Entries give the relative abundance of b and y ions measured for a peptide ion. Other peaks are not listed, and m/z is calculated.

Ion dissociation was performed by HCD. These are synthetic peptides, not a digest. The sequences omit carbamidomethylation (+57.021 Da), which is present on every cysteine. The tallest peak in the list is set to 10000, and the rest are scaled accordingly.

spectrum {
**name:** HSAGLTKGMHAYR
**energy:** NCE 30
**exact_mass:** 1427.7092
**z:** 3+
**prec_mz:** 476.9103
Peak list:
175.119 <5034> "y1"
225.098 <5747> "b2"
273.643 <3108> "y4(2+)"
338.182 <1322> "y2"
376.706 <835> "b8(2+)"
409.219 <2864> "y3"
431.721 <1212> "y7(2+)"
546.274 <5537> "b11(2+)"
546.278 <5537> "y4"
567.289 <4275> "b6"
567.298 <4275> "y10(2+)"
602.816 <6011> "y11(2+)"
646.332 <9346> "y12(2+)"
677.319 <1592> "y5"
734.340 <10000> "y6"
862.435 <1445> "y7"
963.483 <1150> "y8"
}

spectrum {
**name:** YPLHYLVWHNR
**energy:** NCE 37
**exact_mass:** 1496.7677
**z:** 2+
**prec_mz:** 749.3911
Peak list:
175.119 <2122> "y1"
261.123 <2491> "b2"
289.162 <742> "y2"
356.188 <527> "y5(2+)"
426.221 <1288> "y3"
511.266 <1559> "b4"
562.791 <2004> "y8(2+)"
612.300 <2983> "y4"
711.369 <3608> "y5"
824.453 <6567> "y6"
987.516 <10000> "y7"
1124.575 <4087> "y8"
1237.659 <1956> "y9"
}

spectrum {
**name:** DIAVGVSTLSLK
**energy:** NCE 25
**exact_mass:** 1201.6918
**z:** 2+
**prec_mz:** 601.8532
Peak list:
147.113 <316> "y1"
229.118 <4087> "b2"
260.197 <171> "y2"
300.155 <7305> "b3"
347.229 <419> "y3"
399.224 <1848> "b4"
452.279 <305> "y9(2+)"
456.245 <667> "b5"
460.313 <109> "y4"
487.798 <632> "y10(2+)"
555.314 <422> "b6"
561.361 <375> "y5"
642.346 <110> "b7"
648.393 <2129> "y6"
747.461 <1027> "y7"
804.483 <10000> "y8"
903.551 <3398> "y9"
974.588 <4011> "y10"
}

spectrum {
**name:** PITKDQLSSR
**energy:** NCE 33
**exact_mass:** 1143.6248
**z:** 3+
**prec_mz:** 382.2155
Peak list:
175.119 <1952> "y1"
211.144 <1248> "b2"
220.647 <62> "b4(2+)"
231.637 <84> "y4(2+)"
262.151 <1167> "y2"
278.160 <396> "b5(2+)"
312.192 <735> "b3"
349.183 <7173> "y3"
417.227 <3342> "y7(2+)"
462.267 <4077> "y4"
467.751 <3254> "y8(2+)"
524.293 <784> "y9(2+)"
555.314 <277> "b5"
590.326 <4580> "y5"
683.372 <141> "b6"
705.353 <10000> "y6"
833.448 <2194> "y7"
934.495 <1307> "y8"
}

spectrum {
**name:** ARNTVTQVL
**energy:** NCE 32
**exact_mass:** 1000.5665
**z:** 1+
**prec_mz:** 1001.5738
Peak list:
228.146 <3828> "b2"
342.188 <3618> "b3"
443.236 <3386> "b4"
542.305 <2639> "b5"
643.352 <4587> "b6"
771.411 <6826> "b7"
870.479 <10000> "b8"
}

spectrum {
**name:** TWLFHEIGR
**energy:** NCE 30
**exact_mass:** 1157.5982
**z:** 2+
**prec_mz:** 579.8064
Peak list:
175.119 <392> "y1"
232.140 <768> "y2"
288.134 <10000> "b2"
306.167 <2085> "y5(2+)"
345.224 <1385> "y3"
379.701 <1973> "y6(2+)"
401.218 <2566> "b3"
436.243 <4038> "y7(2+)"
474.267 <2457> "y4"
529.283 <2223> "y8(2+)"
548.287 <227> "b4"
611.326 <6621> "y5"
685.346 <374> "b5"
758.394 <9297> "y6"
814.388 <396> "b6"
871.478 <9858> "y7"
927.472 <186> "b7"
1057.558 <148> "y8"
}

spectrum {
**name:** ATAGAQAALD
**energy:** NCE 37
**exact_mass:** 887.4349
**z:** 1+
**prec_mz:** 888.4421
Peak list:
173.092 <4475> "b2"
244.129 <2445> "b3"
247.129 <2191> "y2"
301.151 <10000> "b4"
372.188 <7695> "b5"
500.246 <3772> "b6"
571.283 <3210> "b7"
642.321 <1117> "b8"
}

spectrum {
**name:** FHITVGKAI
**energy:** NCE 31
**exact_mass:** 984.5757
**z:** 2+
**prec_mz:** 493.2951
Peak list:
132.102 <901> "y1"
203.139 <1395> "y2"
285.135 <10000> "b2"
331.234 <534> "y3"
388.255 <1112> "y4"
398.219 <2961> "b3"
419.761 <1875> "y8(2+)"
427.748 <1000> "b8(2+)"
487.324 <541> "y5"
588.372 <1838> "y6"
598.335 <612> "b5"
655.356 <981> "b6"
701.456 <2128> "y7"
783.451 <479> "b7"
854.488 <257> "b8"
}

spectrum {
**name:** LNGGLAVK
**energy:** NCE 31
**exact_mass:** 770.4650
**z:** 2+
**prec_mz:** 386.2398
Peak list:
147.113 <2981> "y1"
228.134 <2742> "b2"
244.166 <509> "y5(2+)"
246.181 <2610> "y2"
317.218 <2415> "y3"
342.177 <994> "b4"
430.302 <703> "y4"
487.324 <891> "y5"
544.345 <7114> "y6"
658.388 <10000> "y7"
}

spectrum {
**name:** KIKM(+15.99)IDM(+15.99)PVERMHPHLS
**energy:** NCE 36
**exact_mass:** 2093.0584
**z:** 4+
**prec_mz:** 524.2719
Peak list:
106.050 <2800> "y1"
110.071 <10000> "immonium H"
219.134 <2221> "y2"
242.186 <1202> "b2"
315.704 <111> "b5(2+)"
356.193 <1390> "y3"
370.281 <163> "b3"
373.217 <678> "b6(2+)"
401.541 <521> "y10(3+)"
439.227 <217> "y7(2+)"
446.735 <796> "b7(2+)"
453.246 <1958> "y4"
502.261 <352> "b12(3+)"
547.947 <279> "b13(3+)"
553.282 <1044> "y9(2+)"
580.298 <332> "b14(3+)"
590.305 <652> "y5"
601.809 <3007> "y10(2+)"
609.317 <1031> "b10(2+)"
618.300 <669> "y15(3+)"
625.984 <404> "b15(3+)"
655.995 <433> "y16(3+)"
675.326 <510> "y11(2+)"
687.368 <344> "b11(2+)"
821.417 <392> "b13(2+)"
}